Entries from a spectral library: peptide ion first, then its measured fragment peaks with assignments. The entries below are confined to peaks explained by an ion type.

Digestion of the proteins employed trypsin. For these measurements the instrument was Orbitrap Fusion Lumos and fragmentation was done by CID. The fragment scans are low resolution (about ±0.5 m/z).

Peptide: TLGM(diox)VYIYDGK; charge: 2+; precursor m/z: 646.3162
187.2 98 a2+
215.1 106 b2+
319.2 85 y3+
435.2 104 b4+
482.3 261 y4+
483.2 61 y4+ isotope
516.2 88 b5-H2O+
534.3 157 b5+
535.3 41 b5+ isotope
539.3 36 y9++
595.4 177 y5+
596.4 79 y5+ isotope
637.1 283 parent-H2O++
679.4 36 b6-H2O+
680.3 20 b6-H2O+ isotope
697.4 64 b6+
698.4 23 b6+ isotope
758.4 364 y6+
759.4 116 y6+ isotope
792.4 47 b7-H2O+
793.4 23 b7-H2O+ isotope
810.4 92 b7+
811.4 40 b7+ isotope
857.5 174 y7+
858.5 73 y7+ isotope
955.5 44 b8-H2O+
973.5 57 b8+
974.5 23 b8+ isotope
1020.5 41 y8+
1021.4 28 y8+ isotope
1077.5 999 y9+
1078.5 630 y9+ isotope
1088.5 56 b9+
Conf.: good